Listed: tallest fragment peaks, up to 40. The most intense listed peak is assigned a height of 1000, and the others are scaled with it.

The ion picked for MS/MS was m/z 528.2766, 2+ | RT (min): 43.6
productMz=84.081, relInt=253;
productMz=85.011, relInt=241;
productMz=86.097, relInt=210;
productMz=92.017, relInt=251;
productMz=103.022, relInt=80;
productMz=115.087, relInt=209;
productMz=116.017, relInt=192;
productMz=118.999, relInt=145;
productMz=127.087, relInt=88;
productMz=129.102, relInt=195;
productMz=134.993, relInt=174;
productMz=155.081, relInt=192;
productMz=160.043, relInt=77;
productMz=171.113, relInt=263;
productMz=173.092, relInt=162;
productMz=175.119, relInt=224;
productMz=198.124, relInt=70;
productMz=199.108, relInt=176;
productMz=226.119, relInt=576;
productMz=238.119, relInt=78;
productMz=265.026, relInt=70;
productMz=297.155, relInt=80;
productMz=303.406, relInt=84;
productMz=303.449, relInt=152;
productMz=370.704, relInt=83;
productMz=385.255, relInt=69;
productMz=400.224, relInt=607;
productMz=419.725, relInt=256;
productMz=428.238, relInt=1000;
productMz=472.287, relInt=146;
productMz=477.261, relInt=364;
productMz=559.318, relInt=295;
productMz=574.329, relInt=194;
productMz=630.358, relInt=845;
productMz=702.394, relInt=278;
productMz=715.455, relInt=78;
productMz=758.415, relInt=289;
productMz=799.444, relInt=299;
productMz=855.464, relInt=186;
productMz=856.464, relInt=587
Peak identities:
| m/z | ion |
|---|---|
| 175.119 | y1+ +R |
| 385.255 | y3+ +PL |
| 472.287 | y4+ +S |
| 559.318 | y5+ +S |
| 630.358 | y6+ +A |
| 758.415 | y7+ +Q |
| 855.464 | y8+ +P |
| 428.238 | y8++ |
| 370.704 | y7-H2O++ |
| 419.725 | y8-NH3++ |
| 173.092 | a2+ |
| 297.155 | APQ internal |
| 86.097 | imm(L/I) |
Putative peptide: EAPQASSPLR [99%]
Mods: none
Molecular formula: C44H74N14O16
Calculated mass: 1054.5407 Da
Error: -2.0 ppm
Backbone bonds with an ion: 7 of 9
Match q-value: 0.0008
Source protein: non-specific serine/threonine protein kinase (Dvir\GJ22958, B4LWJ0)
Location: 467-476
Neutral mass: 1054.539 Da

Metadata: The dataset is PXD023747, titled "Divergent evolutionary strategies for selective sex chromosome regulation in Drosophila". The sample was sourced from Drosophila virilis. Conditions of this sample: treatment: FLAG pull-down of MSL2vir-FLAG; extract: anti-FLAG affinity purification, on-bead tryptic digest. Proteins were proteolysed with trypsin. Instrument used: Q Exactive HF. Fragmentation used: HCD.